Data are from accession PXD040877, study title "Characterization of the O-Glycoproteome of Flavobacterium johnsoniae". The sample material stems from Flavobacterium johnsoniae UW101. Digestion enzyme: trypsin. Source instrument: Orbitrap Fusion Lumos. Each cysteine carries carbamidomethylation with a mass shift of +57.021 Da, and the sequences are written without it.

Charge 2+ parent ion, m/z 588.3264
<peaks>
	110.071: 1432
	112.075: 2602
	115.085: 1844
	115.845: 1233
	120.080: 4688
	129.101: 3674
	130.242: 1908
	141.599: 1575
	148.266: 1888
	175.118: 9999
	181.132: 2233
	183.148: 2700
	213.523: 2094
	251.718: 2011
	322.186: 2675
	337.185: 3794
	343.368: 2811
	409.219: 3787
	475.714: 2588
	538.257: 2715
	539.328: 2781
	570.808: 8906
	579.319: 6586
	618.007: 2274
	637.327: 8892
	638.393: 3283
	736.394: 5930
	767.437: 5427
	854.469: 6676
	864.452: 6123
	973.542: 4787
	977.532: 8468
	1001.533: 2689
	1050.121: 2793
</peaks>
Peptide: (ac)-RLQVVESFR
P(correct): 90%
Modified residues: acetylation on the N-terminus | Chemical formula: C52H86N16O15 | Calculated mass: 1174.6459 Da | Precursor error: -6.5 ppm | Bonds covered: 8 of 8 | Observed mass: 1174.638 Da | Order not fixed by the main ion series: none
Explained peaks: immonium F at 120.080 | y1 at 175.118 | y2 at 322.186 | y3 at 409.219 | y4 at 538.257 | b4 at 539.328 | precursor-H2O++ at 579.319 | y5 at 637.327 | b5 at 638.393 | y6 at 736.394 | b6 at 767.437 | b7 at 854.469 | y7 at 864.452 | a8 at 973.542 | y8 at 977.532 | b8 at 1001.533